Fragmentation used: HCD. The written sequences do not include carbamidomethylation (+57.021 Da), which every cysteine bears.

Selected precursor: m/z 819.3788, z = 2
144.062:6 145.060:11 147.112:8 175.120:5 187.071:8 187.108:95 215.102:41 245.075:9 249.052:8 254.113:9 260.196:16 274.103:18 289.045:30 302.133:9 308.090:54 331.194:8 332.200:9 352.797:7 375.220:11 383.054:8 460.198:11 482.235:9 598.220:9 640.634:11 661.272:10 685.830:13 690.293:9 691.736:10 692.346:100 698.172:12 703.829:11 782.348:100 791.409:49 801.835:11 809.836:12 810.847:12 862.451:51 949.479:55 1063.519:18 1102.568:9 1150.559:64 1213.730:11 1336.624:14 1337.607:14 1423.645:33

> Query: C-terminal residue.
The residue is lysine (K).

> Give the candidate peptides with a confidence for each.
DVSGESNSAVSTEDLK
How sure: 99%

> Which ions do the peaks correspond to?
int. SG 145.060; y1+ 147.112; int. GE 187.071; a2+ 187.108; b2+ 215.102; int. ED 245.075; y2+ 260.196; int. SGE 274.103; b3+ 302.133; y3+ 375.220; y6+ 692.346; y7+ 791.409; y8+ 862.451; y9+ 949.479; y10+ 1063.519; y11+ 1150.559; y13+ 1336.624; y14+ 1423.645

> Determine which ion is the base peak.
m/z 692.346 is assigned as y6+, that is, the last 6 residues (STEDLK), charge 1+.

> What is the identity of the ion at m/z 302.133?
Peak at m/z 302.133, assigned b3+: the first 3 residues (DVS), charge 1+.